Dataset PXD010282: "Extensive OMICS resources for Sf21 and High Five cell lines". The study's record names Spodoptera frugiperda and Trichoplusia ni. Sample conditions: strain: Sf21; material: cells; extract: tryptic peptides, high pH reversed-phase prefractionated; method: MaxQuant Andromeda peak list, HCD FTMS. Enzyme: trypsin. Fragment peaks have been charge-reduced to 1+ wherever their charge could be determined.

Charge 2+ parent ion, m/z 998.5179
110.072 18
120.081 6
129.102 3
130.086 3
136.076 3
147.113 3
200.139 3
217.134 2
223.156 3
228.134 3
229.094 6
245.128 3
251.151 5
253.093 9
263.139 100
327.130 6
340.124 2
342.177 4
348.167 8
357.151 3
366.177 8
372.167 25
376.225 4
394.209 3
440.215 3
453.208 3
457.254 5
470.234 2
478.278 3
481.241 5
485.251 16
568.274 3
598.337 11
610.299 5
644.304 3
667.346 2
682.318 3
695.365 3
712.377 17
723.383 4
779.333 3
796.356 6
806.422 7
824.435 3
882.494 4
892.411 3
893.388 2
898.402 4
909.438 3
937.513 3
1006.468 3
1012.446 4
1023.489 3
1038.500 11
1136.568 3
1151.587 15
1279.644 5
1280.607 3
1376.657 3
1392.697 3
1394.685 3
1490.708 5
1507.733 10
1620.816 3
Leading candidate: YAHIINPDNLQNNIIPF
Estimated confidence: secure, 99%
PTMs: none | Molecular formula: C92H138N24O26 | Calculated mass: 1995.0214 Da | Precursor error: -0.1 ppm | Matched intensity: 71% | Specificity: one end was not made by the enzyme | Stretches of unproven order: Y1-H3, P7-N9, P16-F17
Matched peaks:
- 110.07: imm. H
- 120.08: imm. F
- 136.08: imm. Y
- 200.14: internal IN-28
- 223.16: internal HI-28
- 228.13: internal IN
- 229.09: internal NN
- 245.13: y2-18
- 251.15: internal HI
- 263.14: y2
- 327.13: internal NPD
- 342.18: internal NNI
- 357.15: internal QNN
- 372.17: b3
- 376.23: y3
- 440.22: internal INPD
- 457.25: a4
- 470.23: internal NLQN
- 478.28: internal HIIN
- 485.25: b4
- 568.27: internal PDNLQ
- 598.34: b5
- 682.32: internal PDNLQN
- 712.38: b6
- 1038.50: b9
- 1151.59: b10
- 1279.64: b11
- 1376.66: b12-17
- 1490.71: b13-17
- 1507.73: b13
- 1620.82: b14